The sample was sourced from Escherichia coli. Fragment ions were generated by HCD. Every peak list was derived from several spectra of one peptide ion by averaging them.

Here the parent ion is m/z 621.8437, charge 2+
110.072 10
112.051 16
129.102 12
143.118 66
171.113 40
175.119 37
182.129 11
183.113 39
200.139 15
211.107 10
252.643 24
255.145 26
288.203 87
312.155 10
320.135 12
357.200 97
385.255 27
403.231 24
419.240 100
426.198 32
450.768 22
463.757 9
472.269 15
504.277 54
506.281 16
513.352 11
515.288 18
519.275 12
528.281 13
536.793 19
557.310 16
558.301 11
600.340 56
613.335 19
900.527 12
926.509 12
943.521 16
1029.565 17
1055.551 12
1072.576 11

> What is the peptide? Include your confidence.
AVES[Carbamyl]GDKKPLR
Certainty: confident

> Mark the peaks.
143.118 = a2, 171.113 = b2, 175.119 = y1, 288.203 = y2, 385.255 = y3, 463.757 = y8-NH3^2, 472.269 = y8^2, 513.352 = y4, 528.281 = y9-NH3^2, 536.793 = y9^2, 613.335 = precursor-NH3^2, 926.509 = y8-NH3, 943.521 = y8, 1055.551 = y9-NH3, 1072.576 = y9

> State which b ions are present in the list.
b2.

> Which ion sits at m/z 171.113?
At m/z 171.113: b2, corresponding to the first 2 residues (AV), charge 1+.